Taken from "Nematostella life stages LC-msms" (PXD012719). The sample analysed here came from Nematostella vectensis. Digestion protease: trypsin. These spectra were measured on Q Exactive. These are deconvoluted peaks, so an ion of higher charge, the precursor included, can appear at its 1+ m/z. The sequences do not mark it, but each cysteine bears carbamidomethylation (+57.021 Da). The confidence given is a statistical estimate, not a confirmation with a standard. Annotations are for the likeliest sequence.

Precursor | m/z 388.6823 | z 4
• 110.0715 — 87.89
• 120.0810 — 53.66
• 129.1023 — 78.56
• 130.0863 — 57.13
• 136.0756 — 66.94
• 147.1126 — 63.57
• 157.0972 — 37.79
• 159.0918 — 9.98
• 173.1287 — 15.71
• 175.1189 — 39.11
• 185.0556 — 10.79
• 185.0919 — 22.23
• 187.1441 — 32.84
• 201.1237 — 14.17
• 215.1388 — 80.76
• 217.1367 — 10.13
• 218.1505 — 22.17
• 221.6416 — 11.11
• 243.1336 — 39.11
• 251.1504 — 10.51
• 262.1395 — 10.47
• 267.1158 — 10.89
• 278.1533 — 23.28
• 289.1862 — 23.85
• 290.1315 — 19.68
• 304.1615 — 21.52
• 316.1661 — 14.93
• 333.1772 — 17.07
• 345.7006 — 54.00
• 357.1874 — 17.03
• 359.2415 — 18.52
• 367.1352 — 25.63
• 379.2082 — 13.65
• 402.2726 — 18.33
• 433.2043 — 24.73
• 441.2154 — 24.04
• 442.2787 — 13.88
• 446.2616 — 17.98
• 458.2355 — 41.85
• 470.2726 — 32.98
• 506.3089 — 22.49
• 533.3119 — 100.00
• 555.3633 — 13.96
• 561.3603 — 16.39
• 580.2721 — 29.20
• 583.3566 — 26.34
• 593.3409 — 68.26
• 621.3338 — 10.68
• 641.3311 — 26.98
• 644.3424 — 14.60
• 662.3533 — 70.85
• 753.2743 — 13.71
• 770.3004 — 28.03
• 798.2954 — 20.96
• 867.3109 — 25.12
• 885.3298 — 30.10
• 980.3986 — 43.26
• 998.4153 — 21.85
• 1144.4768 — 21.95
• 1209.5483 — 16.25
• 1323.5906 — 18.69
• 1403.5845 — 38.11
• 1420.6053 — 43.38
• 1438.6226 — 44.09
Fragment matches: 147.1126 = y1 +K, 278.1533 = y2 +M, 441.2154 = y3 +Y, 641.3311 = y5 +SL, 1209.5483 = y9, 1323.5906 = y10 +N, 1438.6226 = y11 +D, 998.4153 = b8, 129.1023 = y1-H2O, 130.0863 = y1-NH3, 1420.6053 = y11-H2O, 980.3986 = b8-H2O, 201.1237 = a2, 367.1352 = int(DNH), 110.0715 = H immonium, 136.0756 = Y immonium
Suggested sequence: IDNHMYHSLYMK (firm)
Formula: C69H102N18O19S2 | Intensity explained: 33% | Bond coverage: 8 of 11 | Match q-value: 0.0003 | Source protein: Ribosomal protein L19 (NEMVEDRAFT_v1g248539, A7T1P0) | Protein positions: 115-126 | Taxon: Nematostella vectensis | Residues whose order the peaks leave open: H4-H7